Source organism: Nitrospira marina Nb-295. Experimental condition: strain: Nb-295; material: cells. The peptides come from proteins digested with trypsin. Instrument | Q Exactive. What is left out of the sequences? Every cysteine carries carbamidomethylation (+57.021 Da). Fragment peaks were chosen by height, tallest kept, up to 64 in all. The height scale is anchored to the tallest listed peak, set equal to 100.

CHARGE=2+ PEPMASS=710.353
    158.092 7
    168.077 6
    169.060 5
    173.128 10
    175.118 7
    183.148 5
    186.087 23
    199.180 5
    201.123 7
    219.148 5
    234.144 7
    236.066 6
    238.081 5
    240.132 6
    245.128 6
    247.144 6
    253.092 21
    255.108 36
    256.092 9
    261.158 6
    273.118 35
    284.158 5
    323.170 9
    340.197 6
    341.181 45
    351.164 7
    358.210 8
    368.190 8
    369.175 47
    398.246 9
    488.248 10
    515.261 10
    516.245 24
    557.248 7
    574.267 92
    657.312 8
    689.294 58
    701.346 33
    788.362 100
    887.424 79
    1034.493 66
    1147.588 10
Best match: QGSIFVVDNGNNR (50%); alternatively QGSLFVVDNGNNR (50%)
Leucine and isoleucine cannot be told apart here.
Neutral mass: 1418.691 Da
Peaks accounted for, taking the likeliest candidate: 175.118 is y1, 574.267 is y5, 689.294 is y6, 788.362 is y7, 887.424 is y8, 1034.493 is y9, 1147.588 is y10, 186.087 is b2, 273.118 is b3, 168.077 is b2-H2O, 169.060 is b2-NH3, 255.108 is b3-H2O, 256.092 is b3-NH3, 368.190 is b4-H2O, 369.175 is b4-NH3, 515.261 is b5-H2O, 516.245 is b5-NH3, 158.092 is a2, 701.346 is precursor-H2O 2+, 173.128 is internal SI-CO, 201.123 is internal SI, 219.148 is internal FV-CO, 247.144 is internal FV, 261.158 is internal IF